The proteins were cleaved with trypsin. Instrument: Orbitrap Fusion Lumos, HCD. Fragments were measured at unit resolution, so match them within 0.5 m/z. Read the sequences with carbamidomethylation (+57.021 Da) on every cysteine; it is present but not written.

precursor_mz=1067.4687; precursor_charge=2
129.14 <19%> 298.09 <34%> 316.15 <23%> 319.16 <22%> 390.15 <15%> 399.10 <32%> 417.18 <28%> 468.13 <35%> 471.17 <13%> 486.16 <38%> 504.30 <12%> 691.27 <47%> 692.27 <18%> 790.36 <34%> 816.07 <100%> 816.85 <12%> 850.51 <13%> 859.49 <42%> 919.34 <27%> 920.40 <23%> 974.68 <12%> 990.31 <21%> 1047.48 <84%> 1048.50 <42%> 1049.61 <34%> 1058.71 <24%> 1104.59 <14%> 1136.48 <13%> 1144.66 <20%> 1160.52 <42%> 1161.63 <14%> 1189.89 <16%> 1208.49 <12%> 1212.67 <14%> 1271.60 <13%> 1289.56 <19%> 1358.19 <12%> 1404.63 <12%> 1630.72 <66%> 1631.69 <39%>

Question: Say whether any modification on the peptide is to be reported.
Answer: None.

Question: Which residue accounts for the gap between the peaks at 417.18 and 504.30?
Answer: Observed 87.12, residue mass 87.03, matched to serine (S).

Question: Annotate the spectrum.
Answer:
319.16 → y3 +GDK
390.15 → y4 +A
691.27 → y7 +GDE
790.36 → y8 +V
919.34 → y9 +E
990.31 → y10 +A
1047.48 → y11 +G
1160.52 → y12 +L
1289.56 → y13 +E
1404.63 → y14 +D
1630.72 → y16 +PE
816.07 → y16++
859.49 → y17++ +S
316.15 → b3 +DSL
417.18 → b4 +T
504.30 → b5 +S
1144.66 → b11
129.14 → y1-H2O
1271.60 → y13-H2O
850.51 → y17-H2O++
298.09 → b3-H2O
399.10 → b4-H2O
486.16 → b5-H2O
1058.71 → prec-H2O++
692.27 → y7 M+1
1048.50 → y11 M+1
1161.63 → y12 M+1
1631.69 → y16 M+1

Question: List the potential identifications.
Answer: DSLTSPEDELGAEVGDEAGDK, confident

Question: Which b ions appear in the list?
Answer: b3, b4, b5 and b11.

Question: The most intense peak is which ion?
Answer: At m/z 816.07 the ion is y16++, which denotes the last 16 residues (PEDELGAEVGDEAGDK), charge 2+.

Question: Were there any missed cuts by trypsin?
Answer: None present.